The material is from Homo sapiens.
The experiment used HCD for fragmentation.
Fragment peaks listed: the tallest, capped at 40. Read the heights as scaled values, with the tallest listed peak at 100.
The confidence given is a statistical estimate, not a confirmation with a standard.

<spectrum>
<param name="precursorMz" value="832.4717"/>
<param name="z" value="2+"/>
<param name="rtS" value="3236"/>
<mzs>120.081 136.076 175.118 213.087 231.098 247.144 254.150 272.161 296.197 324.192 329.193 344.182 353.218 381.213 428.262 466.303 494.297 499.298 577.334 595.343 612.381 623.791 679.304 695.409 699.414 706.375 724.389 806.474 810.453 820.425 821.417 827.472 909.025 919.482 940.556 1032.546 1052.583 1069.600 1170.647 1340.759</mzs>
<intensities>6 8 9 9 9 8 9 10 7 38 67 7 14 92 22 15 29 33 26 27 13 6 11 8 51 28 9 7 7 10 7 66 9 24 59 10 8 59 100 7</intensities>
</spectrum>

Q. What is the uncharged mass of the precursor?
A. (m/z − 1.00728) × 2 = 1662.929 Da.

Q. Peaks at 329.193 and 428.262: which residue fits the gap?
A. Between the peaks lies a gap of 99.069, matching valine (V), for which the residue mass is 99.068.

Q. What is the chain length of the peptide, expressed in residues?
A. Length: 16 residues.

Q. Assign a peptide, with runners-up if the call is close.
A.
1. [Gln->pyro-Glu]-QIVGLTELQSLAVGPR	very strong, 99%

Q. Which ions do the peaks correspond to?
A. 175.12 is y1, 329.19 is y3, 428.26 is y4, 499.30 is y5, 612.38 is y6, 699.41 is y7, 827.47 is y8, 940.56 is y9, 1069.60 is y10, 1170.65 is y11, 1340.76 is y13, 324.19 is b3, 381.21 is b4, 494.30 is b5, 595.34 is b6, 724.39 is b7, 810.45 is y8-NH3, 577.33 is b6-H2O, 706.38 is b7-H2O, 296.20 is a3, 353.22 is a4, 466.30 is a5, 213.09 is internal TE-H2O, 231.10 is internal TE, 254.15 is internal VGP, 272.16 is internal GLT, 344.18 is internal LTE

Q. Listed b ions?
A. b3, b4, b5, b6 and b7.

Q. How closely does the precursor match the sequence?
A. With a calculated m/z of 832.4725, the error comes to -1.0 ppm.

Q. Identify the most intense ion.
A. That peak, m/z 1170.647, is y11: the last 11 residues (TELQSLAVGPR), charge 1+.